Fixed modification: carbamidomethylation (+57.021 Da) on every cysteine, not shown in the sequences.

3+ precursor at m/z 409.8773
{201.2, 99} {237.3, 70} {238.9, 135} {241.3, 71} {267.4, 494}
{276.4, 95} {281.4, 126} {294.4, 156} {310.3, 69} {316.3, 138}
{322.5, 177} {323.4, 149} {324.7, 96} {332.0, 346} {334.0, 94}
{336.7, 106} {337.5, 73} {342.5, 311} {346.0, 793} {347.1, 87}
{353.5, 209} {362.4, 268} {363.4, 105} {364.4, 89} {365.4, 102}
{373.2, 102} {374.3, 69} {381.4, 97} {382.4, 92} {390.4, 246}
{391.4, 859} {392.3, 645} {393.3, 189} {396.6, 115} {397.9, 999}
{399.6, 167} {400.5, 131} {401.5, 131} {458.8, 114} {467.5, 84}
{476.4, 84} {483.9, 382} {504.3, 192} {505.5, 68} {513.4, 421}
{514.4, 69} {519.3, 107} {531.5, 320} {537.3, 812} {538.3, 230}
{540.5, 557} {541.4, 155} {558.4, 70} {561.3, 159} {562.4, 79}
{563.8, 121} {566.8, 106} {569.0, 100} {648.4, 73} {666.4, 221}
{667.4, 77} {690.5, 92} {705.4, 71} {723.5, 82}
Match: RLQYEM(+15.99)PFK
Certainty: 0.80
Other candidates: FKDLGEENFK isolated at M+1 (confidence 0.05)
Precursor neutral mass: 1226.610 Da
Fragment ions for the first candidate: y_2 at 294.4; y_3 at 391.4; b_4 at 561.3; b_4^2+ at 281.4; b_5 at 690.5; b_5^2+ at 346.0; b_4 iso1 at 562.4

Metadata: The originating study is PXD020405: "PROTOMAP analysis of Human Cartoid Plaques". Organism: Homo sapiens. Experimental condition: material: carotid atherosclerotic plaque tissue; clinical group: carotid atherosclerosis; method: SDS-PAGE in-gel tryptic digest, label-free LC-MS/MS; fraction: gel band 13. Protein cleavage by trypsin. Fragmentation type: CID. MS2 resolution: low (0.5 m/z tolerance).